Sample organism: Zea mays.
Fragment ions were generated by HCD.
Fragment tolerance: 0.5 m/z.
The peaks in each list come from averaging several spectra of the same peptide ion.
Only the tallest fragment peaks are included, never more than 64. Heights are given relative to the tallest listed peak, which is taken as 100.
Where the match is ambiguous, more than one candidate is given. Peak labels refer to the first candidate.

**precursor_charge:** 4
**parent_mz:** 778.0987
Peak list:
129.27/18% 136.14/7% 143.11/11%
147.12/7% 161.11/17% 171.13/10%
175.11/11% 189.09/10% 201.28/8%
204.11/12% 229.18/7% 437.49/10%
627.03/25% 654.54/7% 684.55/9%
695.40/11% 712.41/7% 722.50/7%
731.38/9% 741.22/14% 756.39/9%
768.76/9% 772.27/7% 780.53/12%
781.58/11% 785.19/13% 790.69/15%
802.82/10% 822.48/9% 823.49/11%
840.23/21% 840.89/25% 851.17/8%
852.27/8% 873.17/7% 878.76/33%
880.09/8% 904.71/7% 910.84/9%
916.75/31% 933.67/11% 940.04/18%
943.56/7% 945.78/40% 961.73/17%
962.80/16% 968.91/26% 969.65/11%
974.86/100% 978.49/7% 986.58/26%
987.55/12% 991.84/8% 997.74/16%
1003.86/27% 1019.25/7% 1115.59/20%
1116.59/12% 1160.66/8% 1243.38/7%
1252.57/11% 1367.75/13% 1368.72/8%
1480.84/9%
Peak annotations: 136.14 = Imm-Y | 161.11 = a2 | 171.13 = b2-H2O | 175.11 = y1 | 189.09 = b2 | 437.49 = y3 | 627.03 = y9 2+ | 684.55 = y10 2+ | 695.40 = y5 | 741.22 = y11 2+ | 790.69 = y12 2+ | 802.82 = y20 3+ | 823.49 = y6 | 840.23 = y13 2+ | 878.76 = y23 3+ | 904.71 = y14 2+ | 916.75 = y24 3+ | 945.78 = y25 3+ | 961.73 = y16 2+ | 974.86 = y26 3+ | 986.58 = y7 | 987.55 = y7 13C | 1003.86 = y27 3+ | 1019.25 = y17 2+ | 1115.59 = y8 | 1116.59 = y8 13C | 1160.66 = a12 | 1252.57 = y9 | 1367.75 = y10 | 1368.72 = y10 13C | 1480.84 = y11
Interpretation: TSSSNNGGRPDDGGEVVLDHEYQEEYVR - 0.99
Theoretical neutral mass: 3108.3657 Da
Intensity explained: 61%
Cleavages seen: 20 of 27
Residues the ladder does not order: N6-G8, R9-D11, Y26-V27